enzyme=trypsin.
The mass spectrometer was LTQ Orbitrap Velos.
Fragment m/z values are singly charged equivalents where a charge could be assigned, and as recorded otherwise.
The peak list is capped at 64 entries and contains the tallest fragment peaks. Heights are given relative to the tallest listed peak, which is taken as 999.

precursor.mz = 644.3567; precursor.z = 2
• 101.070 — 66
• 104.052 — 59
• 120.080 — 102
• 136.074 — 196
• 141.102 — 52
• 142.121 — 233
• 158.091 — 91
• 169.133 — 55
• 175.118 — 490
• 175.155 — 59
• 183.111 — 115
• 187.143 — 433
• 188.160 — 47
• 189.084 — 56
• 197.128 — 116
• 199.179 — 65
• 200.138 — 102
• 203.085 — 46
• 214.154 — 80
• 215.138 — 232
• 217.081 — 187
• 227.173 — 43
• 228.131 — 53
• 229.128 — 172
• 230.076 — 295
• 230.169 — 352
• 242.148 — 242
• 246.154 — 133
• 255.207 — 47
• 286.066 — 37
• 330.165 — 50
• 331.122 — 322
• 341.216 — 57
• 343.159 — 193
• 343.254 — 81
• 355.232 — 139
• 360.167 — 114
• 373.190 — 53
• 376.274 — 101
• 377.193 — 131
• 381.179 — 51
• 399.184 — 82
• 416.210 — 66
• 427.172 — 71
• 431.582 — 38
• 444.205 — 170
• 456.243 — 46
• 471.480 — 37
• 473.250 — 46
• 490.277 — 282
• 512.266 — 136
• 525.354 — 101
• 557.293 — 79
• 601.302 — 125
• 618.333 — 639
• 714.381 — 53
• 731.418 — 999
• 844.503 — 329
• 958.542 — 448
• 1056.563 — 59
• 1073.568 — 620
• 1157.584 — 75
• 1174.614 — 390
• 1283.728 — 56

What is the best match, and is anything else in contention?
ITDNLLQLMAR (confidence 99%)

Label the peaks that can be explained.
{"imm Q": 101.070, "imm M": 104.052, "y1-NH3": 158.091, "y1": 175.118, "a2": 187.143, "TD-CO internal": 189.084, "b2-H2O": 197.128, "LL-CO internal": 199.179, "NL-CO internal": 200.138, "MA internal": 203.085, "LQ-CO internal": 214.154, "b2": 215.138, "TD internal": 217.081, "LL internal": 227.173, "NL internal": 228.131, "y2-NH3": 229.128, "DN internal": 230.076, "LQ internal": 242.148, "y2": 246.154, "b3": 330.165, "TDN internal": 331.122, "NLL internal": 341.216, "DNL internal": 343.159, "LLQ internal": 355.232, "y3-NH3": 360.167, "QLM internal": 373.190, "y3": 377.193, "a4": 416.210, "b4": 444.205, "DNLL internal": 456.243, "y4-NH3": 473.250, "y4": 490.277, "b5": 557.293, "y5-NH3": 601.302, "y5": 618.333, "y6": 731.418, "y7": 844.503, "y8": 958.542, "y9": 1073.568, "y10-NH3": 1157.584, "y10": 1174.614}

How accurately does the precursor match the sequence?
The m/z calculates to 644.3581, so the error is -2.2 ppm.

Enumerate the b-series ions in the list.
b2, b3, b4 and b5.

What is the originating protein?
Vacuolar fusion protein MON1 homolog A (Mon1a, Q6PDG8), residues 275 to 285.

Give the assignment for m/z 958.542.
m/z 958.542 corresponds to y8, i.e. the last 8 residues (NLLQLMAR), charge 1+.